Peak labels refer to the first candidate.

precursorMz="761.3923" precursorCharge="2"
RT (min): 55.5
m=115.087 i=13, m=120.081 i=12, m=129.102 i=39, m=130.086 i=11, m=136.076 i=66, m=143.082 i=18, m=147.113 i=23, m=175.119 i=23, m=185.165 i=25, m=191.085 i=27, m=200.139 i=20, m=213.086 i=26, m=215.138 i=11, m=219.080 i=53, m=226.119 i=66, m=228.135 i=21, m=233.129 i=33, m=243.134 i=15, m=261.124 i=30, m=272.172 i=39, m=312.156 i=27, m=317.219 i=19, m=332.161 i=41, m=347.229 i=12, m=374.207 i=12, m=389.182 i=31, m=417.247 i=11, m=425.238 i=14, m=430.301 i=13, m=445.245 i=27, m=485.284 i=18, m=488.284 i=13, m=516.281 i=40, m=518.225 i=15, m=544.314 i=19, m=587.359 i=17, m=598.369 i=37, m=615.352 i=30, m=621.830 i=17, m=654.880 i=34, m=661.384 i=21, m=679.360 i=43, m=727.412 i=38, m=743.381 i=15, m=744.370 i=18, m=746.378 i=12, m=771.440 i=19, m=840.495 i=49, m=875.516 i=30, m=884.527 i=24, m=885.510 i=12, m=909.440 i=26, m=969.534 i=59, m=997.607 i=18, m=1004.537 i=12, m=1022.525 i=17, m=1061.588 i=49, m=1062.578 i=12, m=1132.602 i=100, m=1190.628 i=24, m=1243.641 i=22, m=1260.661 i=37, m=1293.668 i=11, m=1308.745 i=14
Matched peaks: 147.113 y1 +K, 347.229 y3 +SL, 661.384 y6 +SQV, 875.516 y8 +LT, 1061.588 y10 +GE, 1190.628 y11 +E, 219.080 b2 +SM, 332.161 b3 +L, 518.225 b5 +EG, 129.102 y1-H2O, 130.086 y1-NH3, 191.085 a2
Peptide matches:
1. SMLEGELTSQVSLK (highly likely)
Elemental formula: C64H112N16O24S
Error: -3.7 ppm
Explained intensity: 20%
Backbone bonds with an ion: 8 of 13
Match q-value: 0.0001
Stretches of unproven order: S1-M2, L7-T8, S9-V11, S12-L13
Apparently also in the isolation window: YPQYELELNVPR (2+, m/z 760.89): 175.119 y1, 261.124 b2, 272.172 y2, 389.182 b3, 485.284 y4, 598.369 y5, 727.412 y6, 840.495 y7, 969.534 y8, 1132.602 y9, 1260.661 y10

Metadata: Organism of origin: Maribacter sp. MAR_2009_72. Recorded for this sample: strain: MAR_2009_72 (DSM 29384); material: cells; medium: HaHa_100V with 0.3 g/L casamino acids; treatment: galactose; dose: 2 g/L; time: harvest at OD600 0.25. Digest: trypsin. MS instrument: Q Exactive HF | fragmentation: HCD.